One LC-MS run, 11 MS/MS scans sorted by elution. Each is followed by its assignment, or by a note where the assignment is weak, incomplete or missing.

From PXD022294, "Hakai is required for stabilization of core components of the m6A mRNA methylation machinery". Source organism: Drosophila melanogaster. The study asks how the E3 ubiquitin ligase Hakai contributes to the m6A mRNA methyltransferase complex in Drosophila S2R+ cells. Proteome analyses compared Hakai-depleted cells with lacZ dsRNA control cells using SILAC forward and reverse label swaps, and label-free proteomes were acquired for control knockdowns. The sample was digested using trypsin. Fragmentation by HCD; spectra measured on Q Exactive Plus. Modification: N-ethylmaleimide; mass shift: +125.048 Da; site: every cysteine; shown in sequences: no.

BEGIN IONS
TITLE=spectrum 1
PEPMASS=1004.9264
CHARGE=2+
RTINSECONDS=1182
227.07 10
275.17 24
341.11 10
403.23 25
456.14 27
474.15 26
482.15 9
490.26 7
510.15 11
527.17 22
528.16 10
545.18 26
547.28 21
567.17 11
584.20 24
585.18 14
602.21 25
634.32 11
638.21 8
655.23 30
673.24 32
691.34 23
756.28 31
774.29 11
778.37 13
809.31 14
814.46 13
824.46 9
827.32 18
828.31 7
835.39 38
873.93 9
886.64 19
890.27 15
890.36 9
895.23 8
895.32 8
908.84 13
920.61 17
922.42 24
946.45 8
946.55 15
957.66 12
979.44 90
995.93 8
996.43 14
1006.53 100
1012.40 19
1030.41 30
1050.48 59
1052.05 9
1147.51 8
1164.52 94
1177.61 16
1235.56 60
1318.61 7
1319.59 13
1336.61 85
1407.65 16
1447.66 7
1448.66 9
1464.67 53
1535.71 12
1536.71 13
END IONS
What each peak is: no assignments
Peptide candidates: unidentified

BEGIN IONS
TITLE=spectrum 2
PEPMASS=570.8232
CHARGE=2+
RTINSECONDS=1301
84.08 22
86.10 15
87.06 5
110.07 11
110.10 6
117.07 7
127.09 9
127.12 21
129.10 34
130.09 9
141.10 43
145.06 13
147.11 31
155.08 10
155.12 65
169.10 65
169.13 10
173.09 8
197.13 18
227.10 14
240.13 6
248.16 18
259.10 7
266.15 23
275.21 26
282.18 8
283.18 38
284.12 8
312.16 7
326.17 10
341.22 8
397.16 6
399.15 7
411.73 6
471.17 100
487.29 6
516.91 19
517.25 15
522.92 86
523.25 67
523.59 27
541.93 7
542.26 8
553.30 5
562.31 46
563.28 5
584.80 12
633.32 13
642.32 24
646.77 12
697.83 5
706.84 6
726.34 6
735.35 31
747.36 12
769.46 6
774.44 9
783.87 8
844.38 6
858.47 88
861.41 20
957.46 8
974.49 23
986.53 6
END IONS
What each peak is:
  147.11 y1 +K
  248.16 y2 +T
  858.47 y10
  986.53 y11 +Q
  155.12 b1 +(+26)-K
  283.18 b2 +Q
  411.73 b9 2+
  129.10 y1-H2O
  130.09 y1-NH3
  266.15 b2-NH3
  127.12 a1
  562.31 precursor-NH3 2+
  84.08 immonium K-NH3
Peptide candidates:
  (+26)-KQPSAAAAAATK, probability 35%

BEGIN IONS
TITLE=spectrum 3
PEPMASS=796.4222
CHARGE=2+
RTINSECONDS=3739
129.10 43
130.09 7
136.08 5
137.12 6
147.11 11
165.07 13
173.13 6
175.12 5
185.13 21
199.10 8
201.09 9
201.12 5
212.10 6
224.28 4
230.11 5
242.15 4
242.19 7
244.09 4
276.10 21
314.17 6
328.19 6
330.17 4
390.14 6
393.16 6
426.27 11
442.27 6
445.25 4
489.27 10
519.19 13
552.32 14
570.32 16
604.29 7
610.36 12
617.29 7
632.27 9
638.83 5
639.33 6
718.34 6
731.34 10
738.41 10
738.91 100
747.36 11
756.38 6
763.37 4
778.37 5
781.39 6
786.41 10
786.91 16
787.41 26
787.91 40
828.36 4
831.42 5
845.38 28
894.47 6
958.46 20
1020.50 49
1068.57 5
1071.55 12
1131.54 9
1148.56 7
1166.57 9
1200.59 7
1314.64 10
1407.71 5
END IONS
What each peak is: no assignments
Peptide candidates: not identified

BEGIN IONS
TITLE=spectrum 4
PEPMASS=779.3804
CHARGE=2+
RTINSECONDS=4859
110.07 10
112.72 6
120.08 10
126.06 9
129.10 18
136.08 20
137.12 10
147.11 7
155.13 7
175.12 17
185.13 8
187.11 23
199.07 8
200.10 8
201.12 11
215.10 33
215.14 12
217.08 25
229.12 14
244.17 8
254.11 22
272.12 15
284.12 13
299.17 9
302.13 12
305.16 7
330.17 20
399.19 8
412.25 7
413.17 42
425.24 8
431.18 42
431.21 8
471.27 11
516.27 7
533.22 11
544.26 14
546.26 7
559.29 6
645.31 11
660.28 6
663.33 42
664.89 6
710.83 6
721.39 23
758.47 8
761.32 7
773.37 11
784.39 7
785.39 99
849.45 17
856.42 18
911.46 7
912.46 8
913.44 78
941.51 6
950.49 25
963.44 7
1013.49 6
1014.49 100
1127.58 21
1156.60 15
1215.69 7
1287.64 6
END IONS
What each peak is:
  185.13 y1 +R(+10)
  299.17 y3 +GG
  412.25 y4 +L
  559.29 y5 +M(ox)
  785.39 y7 +PE
  856.42 y8 +A
  913.44 y9 +G
  1014.49 y10 +T
  1127.58 y11 +I
  215.10 b2 +DV
  302.13 b3 +S
  431.18 b4 +E
  544.26 b5 +I
  645.31 b6 +T
  773.37 b8 +GA
  721.39 y7-CH4SO
  849.45 y9-CH4SO
  950.49 y10-CH4SO
  663.33 y13-H2O 2+
  284.12 b3-H2O
  413.17 b4-H2O
  187.11 a2
  516.27 a5
  199.07 internal SE-H2O
  215.14 internal IT
  217.08 internal SE
  330.17 internal SEI
  431.21 internal SEIT
Peptide candidates:
  DVSEITGAPEM(ox)LGGR(+10), probability 99%
Source protein: Bifunctional purine biosynthesis protein ATIC (BEST:GH11240, Q9VC18); Residues the ladder does not order: D1-V2, P9-E10

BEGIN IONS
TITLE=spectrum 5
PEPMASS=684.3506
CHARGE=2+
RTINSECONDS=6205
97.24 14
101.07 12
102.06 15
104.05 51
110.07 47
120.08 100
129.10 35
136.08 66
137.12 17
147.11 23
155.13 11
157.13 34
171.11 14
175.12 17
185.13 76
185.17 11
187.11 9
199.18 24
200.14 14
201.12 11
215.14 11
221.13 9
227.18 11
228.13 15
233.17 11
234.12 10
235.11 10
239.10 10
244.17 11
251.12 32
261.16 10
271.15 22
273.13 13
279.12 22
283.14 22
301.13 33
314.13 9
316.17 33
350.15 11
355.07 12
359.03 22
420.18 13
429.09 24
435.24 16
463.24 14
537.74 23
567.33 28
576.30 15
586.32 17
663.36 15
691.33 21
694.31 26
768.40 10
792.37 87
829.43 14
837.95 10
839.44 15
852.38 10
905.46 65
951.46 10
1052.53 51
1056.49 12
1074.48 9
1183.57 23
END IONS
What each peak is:
  147.11 y1 +K
  576.30 y5
  691.33 y6 +D
  792.37 y7 +T
  905.46 y8 +L
  1052.53 y9 +F
  1183.57 y10 +M
  185.13 b2 +LA
  316.17 b3 +M
  463.24 b4 +F
  129.10 y1-H2O
  157.13 a2
  435.24 a4
  200.14 internal NI-CO
  215.14 internal LT
  228.13 internal NI
  233.17 internal FL-CO
  251.12 internal MF-CO
  261.16 internal FL
  279.12 internal MF
  350.15 internal AMF
  104.05 immonium M
  120.08 immonium F
Peptide candidates:
  LAMFLTDSN(deam)NIK, probability 60%
  LAMFLTDSNN(deam)IK, probability 35%
Localization is not certain.

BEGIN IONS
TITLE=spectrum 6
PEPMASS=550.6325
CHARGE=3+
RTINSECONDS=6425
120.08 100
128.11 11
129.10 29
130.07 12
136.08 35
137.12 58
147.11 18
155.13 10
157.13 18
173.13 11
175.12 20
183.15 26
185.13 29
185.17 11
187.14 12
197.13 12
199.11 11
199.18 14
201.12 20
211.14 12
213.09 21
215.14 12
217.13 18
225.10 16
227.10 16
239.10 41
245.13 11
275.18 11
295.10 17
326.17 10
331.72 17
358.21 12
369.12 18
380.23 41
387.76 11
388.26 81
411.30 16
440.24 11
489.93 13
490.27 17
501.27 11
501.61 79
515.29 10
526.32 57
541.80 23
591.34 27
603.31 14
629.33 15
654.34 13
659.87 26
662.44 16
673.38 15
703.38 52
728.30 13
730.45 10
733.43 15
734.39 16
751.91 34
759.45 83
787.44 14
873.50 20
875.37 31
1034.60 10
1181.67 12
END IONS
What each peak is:
  185.13 y1 +R(+10)
  411.30 y3 +LL
  526.32 y4 +D
  662.44 y5 +K(+8)
  331.72 y5 2+
  388.26 y6 2+ +L
  1034.60 y9 +GSD
  1181.67 y10 +F
  591.34 y10 2+
  659.87 y11 2+ +H
  440.24 y11 3+
  703.38 y12 2+ +S
  751.91 y13 2+ +P
  501.61 y13 3+
  245.13 b2 +FP
  875.37 b8
  217.13 a2
  120.08 immonium F
Peptide candidates:
  FPSHFGSDLK(+8)DLLR(+10), probability 99%
Source protein: cAMP-dependent protein kinase catalytic subunit 1 (Pka-C1, P12370); Residues the ladder does not order: G6-D8

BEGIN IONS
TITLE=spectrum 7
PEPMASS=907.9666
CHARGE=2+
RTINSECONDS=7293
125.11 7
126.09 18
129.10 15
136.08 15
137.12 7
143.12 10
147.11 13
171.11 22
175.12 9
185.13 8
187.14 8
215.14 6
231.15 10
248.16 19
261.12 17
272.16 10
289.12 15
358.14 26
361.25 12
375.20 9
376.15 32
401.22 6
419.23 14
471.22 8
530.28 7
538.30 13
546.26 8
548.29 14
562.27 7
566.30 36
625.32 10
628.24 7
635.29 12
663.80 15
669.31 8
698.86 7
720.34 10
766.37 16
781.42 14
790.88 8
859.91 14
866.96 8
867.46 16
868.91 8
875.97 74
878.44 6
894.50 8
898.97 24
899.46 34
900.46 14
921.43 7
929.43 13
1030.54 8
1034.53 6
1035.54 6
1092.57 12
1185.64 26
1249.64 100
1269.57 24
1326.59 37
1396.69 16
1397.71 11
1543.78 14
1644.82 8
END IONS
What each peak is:
  147.11 y1 +K
  248.16 y2 +T
  361.25 y3 +L
  781.42 y7
  894.50 y8 +I
  1249.64 y11 +PEE
  625.32 y11 2+
  698.86 y12 2+ +F
  1543.78 y13 +F
  1644.82 y14 +T
  171.11 b1 +(ac)-K
  272.16 b2 +T
  419.23 b3 +F
  566.30 b4 +F
  921.43 b7 +PEE
  1034.53 b8 +I
  129.10 y1-H2O
  1185.64 y11-CH4SO
  401.22 b3-H2O
  548.29 b4-H2O
  669.31 b11-H2O 2+
  143.12 a1
  538.30 a4
  875.97 precursor-CH4SO 2+
  898.97 precursor-H2O 2+
  187.14 internal LT-CO
  215.14 internal LT
  899.46 precursor-H2O 2+ M+1
  1035.54 b8 M+1
Peptide candidates:
  (ac)-KTFFPEEISSM(ox)VLTK, probability 90%
Source protein: Heat shock 70 kDa protein cognate 4 (Hsc70-4, P11147); Residues the ladder does not order: P5-E7, S9-V12

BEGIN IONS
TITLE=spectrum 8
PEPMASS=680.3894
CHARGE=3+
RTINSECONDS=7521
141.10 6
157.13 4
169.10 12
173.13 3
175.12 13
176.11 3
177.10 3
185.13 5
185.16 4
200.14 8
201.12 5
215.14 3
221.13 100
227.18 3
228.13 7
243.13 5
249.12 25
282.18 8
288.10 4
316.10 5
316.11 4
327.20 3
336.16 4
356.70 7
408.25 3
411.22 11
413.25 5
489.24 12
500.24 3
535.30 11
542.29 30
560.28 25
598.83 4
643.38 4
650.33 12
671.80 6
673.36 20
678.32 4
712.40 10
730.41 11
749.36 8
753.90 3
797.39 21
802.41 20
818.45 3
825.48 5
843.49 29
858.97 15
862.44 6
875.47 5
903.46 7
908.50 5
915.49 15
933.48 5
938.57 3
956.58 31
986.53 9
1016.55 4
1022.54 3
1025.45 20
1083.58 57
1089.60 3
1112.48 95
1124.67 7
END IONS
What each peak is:
  175.12 y1 +R
  489.24 y4 +NAQ(deam)
  560.28 y5 +A
  673.36 y6 +L
  802.41 y7 +E
  915.49 y8 +L
  986.53 y9 +A
  1083.58 y10 +P
  542.29 y10 2+
  598.83 y11 2+ +I
  643.38 b6
  730.41 b7 +S
  843.49 b8 +I
  956.58 b9 +I
  1124.67 b11 +PA
  712.40 b7-H2O
  356.70 b7-H2O 2+
  825.48 b8-H2O
  413.25 b8-H2O 2+
  938.57 b9-H2O
  282.18 internal IPA
  411.22 internal PALE
Peptide candidates:
  KISSVQSIIPALELANAQ(deam)R, probability 75%
  KISSVQSIIPALELAN(deam)AQR, probability 20%
Localization is not certain.
Source protein: Heat shock protein 60A (Hsp60A, O02649)

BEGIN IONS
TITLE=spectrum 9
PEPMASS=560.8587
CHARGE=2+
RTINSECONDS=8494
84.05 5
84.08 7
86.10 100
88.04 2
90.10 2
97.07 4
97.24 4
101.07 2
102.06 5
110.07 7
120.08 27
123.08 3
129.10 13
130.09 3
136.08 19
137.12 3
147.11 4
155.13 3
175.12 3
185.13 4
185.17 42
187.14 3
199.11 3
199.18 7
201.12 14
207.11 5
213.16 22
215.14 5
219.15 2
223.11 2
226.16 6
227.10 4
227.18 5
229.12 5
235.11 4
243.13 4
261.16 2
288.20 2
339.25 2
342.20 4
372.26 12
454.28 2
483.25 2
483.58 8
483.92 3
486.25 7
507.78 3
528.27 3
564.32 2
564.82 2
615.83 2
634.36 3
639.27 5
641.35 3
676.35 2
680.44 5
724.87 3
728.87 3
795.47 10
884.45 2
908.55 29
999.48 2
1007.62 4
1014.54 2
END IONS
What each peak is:
  155.13 y1 +K(+8)
  339.25 y3 +AI
  454.28 y4 +D
  680.44 y6 +LI
  795.47 y7 +D
  908.55 y8 +I
  1007.62 y9 +V
  213.16 b2 +IV
  137.12 y1-H2O
  185.17 a2
  185.13 internal AI
  199.18 internal LI-CO
  201.12 internal ID-CO
  227.18 internal LI
  229.12 internal ID
  342.20 internal IDL
  86.10 immonium L/I
  88.04 immonium D
Peptide candidates:
  IVIDLIDAIK(+8), probability 99%
Residues the ladder does not order: A8-I9

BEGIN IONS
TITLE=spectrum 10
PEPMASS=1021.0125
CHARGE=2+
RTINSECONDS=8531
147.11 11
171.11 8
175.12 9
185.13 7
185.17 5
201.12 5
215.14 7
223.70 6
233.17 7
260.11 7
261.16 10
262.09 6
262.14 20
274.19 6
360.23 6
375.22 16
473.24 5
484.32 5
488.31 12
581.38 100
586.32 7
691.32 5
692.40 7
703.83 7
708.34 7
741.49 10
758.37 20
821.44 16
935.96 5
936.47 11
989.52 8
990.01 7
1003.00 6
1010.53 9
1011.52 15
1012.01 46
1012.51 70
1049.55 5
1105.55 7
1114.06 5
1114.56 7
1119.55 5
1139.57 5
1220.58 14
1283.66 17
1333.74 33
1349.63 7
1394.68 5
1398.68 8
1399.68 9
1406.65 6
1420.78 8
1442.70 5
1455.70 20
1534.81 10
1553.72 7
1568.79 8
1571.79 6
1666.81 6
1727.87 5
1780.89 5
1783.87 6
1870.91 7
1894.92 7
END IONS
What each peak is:
  147.11 y1 +K
  262.14 y2 +D
  375.22 y3 +L
  488.31 y4 +L
  692.40 y6 +GF
  821.44 y7 +E
  936.47 y8 +D
  1049.55 y9 +L
  1283.66 y11 +SF
  1398.68 y12 +D
  1455.70 y13 +G
  1568.79 y14 +L
  1783.87 y17 +GGT
  1870.91 y18 +S
  935.96 y18 2+
  171.11 b1 +(ac)-K
  473.24 b5
  586.32 b6 +L
  758.37 b8 +GD
  1105.55 b11 +SFL
  1220.58 b12 +D
  1349.63 b13 +E
  1406.65 b14 +G
  703.83 b14 2+
  1553.72 b15 +F
  1666.81 b16 +L
  1894.92 b18 +LD
  1012.01 precursor-H2O 2+
  1012.51 precursor-NH3 2+
  215.14 internal TL
  233.17 internal FL-CO
  261.16 internal FL
  1399.68 y12 M+1
Peptide candidates:
  (ac)-KSGGTLGDSFLDEGFLLDK, probability 90%
Source protein: T-complex protein 1 subunit beta (CCT2, Q9W392); Residues the ladder does not order: G3-T5, S9-F10

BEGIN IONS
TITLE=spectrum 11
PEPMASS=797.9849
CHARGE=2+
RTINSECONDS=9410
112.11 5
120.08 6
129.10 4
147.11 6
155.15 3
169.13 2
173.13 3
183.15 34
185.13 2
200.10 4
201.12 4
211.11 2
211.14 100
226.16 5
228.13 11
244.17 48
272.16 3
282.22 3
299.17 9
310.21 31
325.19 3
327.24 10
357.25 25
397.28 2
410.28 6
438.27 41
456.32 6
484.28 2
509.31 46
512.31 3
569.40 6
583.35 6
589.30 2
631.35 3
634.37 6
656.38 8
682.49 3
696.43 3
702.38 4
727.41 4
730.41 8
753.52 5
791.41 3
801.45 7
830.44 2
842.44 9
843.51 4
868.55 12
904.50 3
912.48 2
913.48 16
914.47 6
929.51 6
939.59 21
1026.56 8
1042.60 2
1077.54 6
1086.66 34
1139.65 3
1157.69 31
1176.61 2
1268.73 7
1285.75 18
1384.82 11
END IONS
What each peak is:
  147.11 y1 +K
  244.17 y2 +P
  357.25 y3 +I
  456.32 y4 +V
  569.40 y5 +L
  682.49 y6 +L
  753.52 y7 +A
  868.55 y8 +D
  939.59 y9 +A
  1086.66 y10 +F
  1157.69 y11 +A
  1285.75 y12 +Q
  1384.82 y13 +V
  211.14 b2 +(+26)-LA
  310.21 b3 +V
  438.27 b4 +Q
  509.31 b5 +A
  656.38 b6 +F
  727.41 b7 +A
  842.44 b8 +D
  913.48 b9 +A
  1026.56 b10 +L
  1139.65 b11 +L
  129.10 y1-H2O
  226.16 y2-H2O
  1268.73 y12-NH3
  634.37 y12-H2O 2+
  112.11 a1
  183.15 a2
  282.22 a3
  410.28 a4
  185.13 internal AL
  200.10 internal QA
  228.13 internal VQ
  299.17 internal AVQ
  397.28 internal ALLV
  120.08 immonium F
Peptide candidates:
  (+26)-LAVQAFADALLVIPK, probability 90%
Source protein: Chaperonin containing TCP1 subunit 6 (CCT6, Q9VXQ5); Residues the ladder does not order: L1-A2